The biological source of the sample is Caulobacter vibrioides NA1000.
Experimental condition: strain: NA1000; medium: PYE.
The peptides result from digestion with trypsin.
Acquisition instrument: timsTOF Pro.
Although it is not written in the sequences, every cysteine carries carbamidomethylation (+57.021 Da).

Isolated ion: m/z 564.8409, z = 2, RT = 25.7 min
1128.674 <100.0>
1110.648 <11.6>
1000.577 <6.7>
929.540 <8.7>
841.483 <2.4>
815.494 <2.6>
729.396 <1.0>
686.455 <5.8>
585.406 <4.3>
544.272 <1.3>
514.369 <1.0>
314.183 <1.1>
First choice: KANETALLLR, probability 99%
Error: +0.9 ppm
Backbone bonds with an ion: 7 of 9
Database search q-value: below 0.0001
Protein match: Chemotaxis protein CheA (cheAI, A0A0H3C5E9)
Position in protein: 205-214
Species: Caulobacter vibrioides
Assignments:
1128.674 <100.0> <p+>
1110.648 <11.6> <unassigned>
1000.577 <6.7> <y9+>
929.540 <8.7> <y8+>
841.483 <2.4> <b8+>
815.494 <2.6> <y7+>
729.396 <1.0> <unassigned>
686.455 <5.8> <y6+>
585.406 <4.3> <y5+>
544.272 <1.3> <b5+>
514.369 <1.0> <y4+>
314.183 <1.1> <b3+>